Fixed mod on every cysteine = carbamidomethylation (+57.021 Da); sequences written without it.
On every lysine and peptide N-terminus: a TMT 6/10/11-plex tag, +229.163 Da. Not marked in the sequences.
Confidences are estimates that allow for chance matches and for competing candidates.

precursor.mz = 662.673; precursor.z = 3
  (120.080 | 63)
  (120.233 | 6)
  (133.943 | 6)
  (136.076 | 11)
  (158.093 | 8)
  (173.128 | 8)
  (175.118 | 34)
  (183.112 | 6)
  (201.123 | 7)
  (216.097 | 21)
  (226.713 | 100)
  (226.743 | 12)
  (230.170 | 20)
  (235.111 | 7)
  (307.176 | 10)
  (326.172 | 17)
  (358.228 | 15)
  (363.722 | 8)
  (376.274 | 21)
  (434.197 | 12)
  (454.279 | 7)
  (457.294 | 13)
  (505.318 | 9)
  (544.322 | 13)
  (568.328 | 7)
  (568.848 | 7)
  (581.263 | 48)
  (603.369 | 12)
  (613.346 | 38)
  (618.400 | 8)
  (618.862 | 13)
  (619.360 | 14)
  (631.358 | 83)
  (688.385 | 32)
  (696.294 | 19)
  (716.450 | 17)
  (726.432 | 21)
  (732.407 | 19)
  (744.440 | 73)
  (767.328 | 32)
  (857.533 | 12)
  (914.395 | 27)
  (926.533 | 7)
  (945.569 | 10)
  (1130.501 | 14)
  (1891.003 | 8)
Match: QVSSILSQFADFSGDR (99%)
Modifications: only the fixed ones
Elemental formula: C84[13C]4H137N22[15N]O29
Explained intensity: 64%
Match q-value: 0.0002
Stretches of unproven order: S7-Q8, S13-D15
Fragment ions:
  (120.080 | 63) = F immonium
  (120.233 | 6) = ?
  (133.943 | 6) = ?
  (136.076 | 11) = ?
  (158.093 | 8) = y1-17
  (173.128 | 8) = int SI-28
  (175.118 | 34) = y1
  (183.112 | 6) = int SI-18
  (201.123 | 7) = int SI
  (216.097 | 21) = int SQ
  (226.713 | 100) = ?
  (226.743 | 12) = ?
  (230.170 | 20) = tag ion
  (235.111 | 7) = int FS
  (307.176 | 10) = ?
  (326.172 | 17) = ?
  (358.228 | 15) = b1
  (363.722 | 8) = ?
  (376.274 | 21) = ?
  (434.197 | 12) = y4
  (454.279 | 7) = ?
  (457.294 | 13) = b2
  (505.318 | 9) = ?
  (544.322 | 13) = b3
  (568.328 | 7) = ?
  (568.848 | 7) = ?
  (581.263 | 48) = y5
  (603.369 | 12) = a4
  (613.346 | 38) = b4-18
  (618.400 | 8) = ?
  (618.862 | 13) = ?
  (619.360 | 14) = ?
  (631.358 | 83) = b4
  (688.385 | 32) = ?
  (696.294 | 19) = y6
  (716.450 | 17) = a5
  (726.432 | 21) = b5-18
  (732.407 | 19) = ?
  (744.440 | 73) = b5
  (767.328 | 32) = y7
  (857.533 | 12) = b6
  (914.395 | 27) = y8
  (926.533 | 7) = ?
  (945.569 | 10) = ?
  (1130.501 | 14) = ?
  (1891.003 | 8) = ?

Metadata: The analysed material came from Arabidopsis thaliana. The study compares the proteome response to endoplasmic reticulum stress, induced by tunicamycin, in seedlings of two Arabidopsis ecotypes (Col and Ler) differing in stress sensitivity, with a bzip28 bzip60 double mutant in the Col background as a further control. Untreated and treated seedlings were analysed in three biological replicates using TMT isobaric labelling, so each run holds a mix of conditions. Proteins were proteolysed with trypsin. Peptides were fragmented with HCD and the spectra were recorded on Q Exactive.